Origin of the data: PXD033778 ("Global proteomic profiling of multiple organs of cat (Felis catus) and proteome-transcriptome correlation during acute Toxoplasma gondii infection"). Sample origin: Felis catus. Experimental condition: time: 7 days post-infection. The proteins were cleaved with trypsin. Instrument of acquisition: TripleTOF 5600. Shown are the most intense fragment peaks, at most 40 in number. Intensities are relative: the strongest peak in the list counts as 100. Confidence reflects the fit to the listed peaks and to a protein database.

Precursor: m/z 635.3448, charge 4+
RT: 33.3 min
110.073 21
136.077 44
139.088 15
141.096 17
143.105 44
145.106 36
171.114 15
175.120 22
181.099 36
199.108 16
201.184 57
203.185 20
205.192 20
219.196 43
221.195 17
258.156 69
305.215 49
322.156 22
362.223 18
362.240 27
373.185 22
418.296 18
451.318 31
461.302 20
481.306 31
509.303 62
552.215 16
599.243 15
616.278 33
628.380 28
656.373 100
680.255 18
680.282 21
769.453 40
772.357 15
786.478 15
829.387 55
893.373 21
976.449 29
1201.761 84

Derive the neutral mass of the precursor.
Mass (neutral) 2537.350 Da, computed as (m/z − 1.00728) × 4.

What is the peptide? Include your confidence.
[iTRAQ8plex]-GFFIK[iTRAQ8plex]PTVFGGVQDDM[Oxidation]R - confident

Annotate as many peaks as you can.
175.120 -> y1 | 322.156 -> y2 | 552.215 -> y4 | 680.255 -> y5 | 893.373 -> y8 | 362.240 -> b1 | 509.303 -> b2 | 656.373 -> b3 | 769.453 -> b4 | 1201.761 -> b5 | 258.156 -> y2-CH4SO | 373.185 -> y3-CH4SO | 772.357 -> y7-CH4SO | 829.387 -> y8-CH4SO | 976.449 -> y9-CH4SO | 481.306 -> a2 | 628.380 -> a3 | 305.215 -> whole tag

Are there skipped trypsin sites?
None.

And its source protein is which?
Aldehyde dehydrogenase domain-containing protein (ALDH1B1, A0ABI7WQ65), residues 397 to 413.